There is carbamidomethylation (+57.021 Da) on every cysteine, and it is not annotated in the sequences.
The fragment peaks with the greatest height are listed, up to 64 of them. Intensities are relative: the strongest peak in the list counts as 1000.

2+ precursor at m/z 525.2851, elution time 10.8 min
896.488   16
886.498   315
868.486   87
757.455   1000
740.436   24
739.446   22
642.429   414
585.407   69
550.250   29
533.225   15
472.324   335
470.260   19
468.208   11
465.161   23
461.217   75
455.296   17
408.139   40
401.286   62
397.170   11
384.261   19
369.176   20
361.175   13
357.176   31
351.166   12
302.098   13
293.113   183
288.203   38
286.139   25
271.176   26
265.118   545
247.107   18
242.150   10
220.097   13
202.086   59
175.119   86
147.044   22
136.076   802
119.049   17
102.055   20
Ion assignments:
y1 +R: 175.119
y2 +L: 288.203
y3 +L: 401.286
y4 +A: 472.324
y5 +I: 585.407
y6 +G: 642.429
y7 +D: 757.455
y8 +E: 886.498
b2 +YE: 293.113
b3 +D: 408.139
b4 +G: 465.161
y2-NH3: 271.176
y3-NH3: 384.261
y4-NH3: 455.296
y7-H2O: 739.446
y7-NH3: 740.436
y8-H2O: 868.486
a2: 265.118
internal GIA: 242.150
internal DGI: 286.139
internal EDG: 302.098
internal DGIA: 357.176
Imm-E: 102.055
Imm-Y: 136.076
Match: YEDGIALLR
How sure: very high, 99%
Formula: C47H76N12O15
Calculated mass: 1048.5553 Da
Precursor error: +0.3 ppm
Matched intensity: 92%
Neutral mass: 1048.556 Da
Residues the ladder does not order: none

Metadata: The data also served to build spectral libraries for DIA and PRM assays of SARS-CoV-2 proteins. Proteins were subjected to digestion with trypsin. Spectrometer: Orbitrap Fusion Lumos.